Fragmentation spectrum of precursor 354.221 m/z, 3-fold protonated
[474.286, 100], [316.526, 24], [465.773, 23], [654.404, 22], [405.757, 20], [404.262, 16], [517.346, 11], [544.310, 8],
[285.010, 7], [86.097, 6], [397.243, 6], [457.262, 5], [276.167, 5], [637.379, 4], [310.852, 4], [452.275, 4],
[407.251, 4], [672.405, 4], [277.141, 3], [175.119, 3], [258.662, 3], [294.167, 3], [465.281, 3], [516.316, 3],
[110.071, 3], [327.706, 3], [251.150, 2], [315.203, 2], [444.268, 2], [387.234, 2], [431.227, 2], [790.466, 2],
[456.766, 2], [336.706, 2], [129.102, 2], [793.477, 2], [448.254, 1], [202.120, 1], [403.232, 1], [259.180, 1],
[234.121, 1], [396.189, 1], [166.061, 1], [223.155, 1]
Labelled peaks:
- imm L/I, 86.097
- imm H, 110.071
- y1, 175.119
- a2, 223.155
- b2, 251.150
- y2, 276.167
- internal-HR, 294.167
- y7^3, 316.526
- y5^2, 327.706
- y3-17, 387.234
- y6-17^2, 397.243
- y3, 404.262
- y6^2, 405.757
- b3, 407.251
- internal-HRH, 431.227
- y7-18^2, 465.281
- y7-17^2, 465.773
- y7^2, 474.286
- a4, 516.316
- y4, 517.346
- b4, 544.310
- y5-17, 637.379
- y5, 654.404
- y6-17, 793.477
First choice: IHRHLKTR
ID confidence: secure
Modified residues: none
Chemical formula: C46H81N19O10
Share of listed intensity explained: 84%
Bonds covered: 7 of 7
Precursor neutral mass: 1059.641 Da
Order not fixed by the main ion series: none

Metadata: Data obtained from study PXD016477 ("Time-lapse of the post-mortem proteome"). The sample was sourced from Mus musculus. Conditions of this sample: strain: CBB6F1; material: mandible (dentary); genotype: wild type; treatment: post-mortem at 21 °C; time: 24 h post-mortem. Proteins were digested with trypsin. MS used: Q Exactive.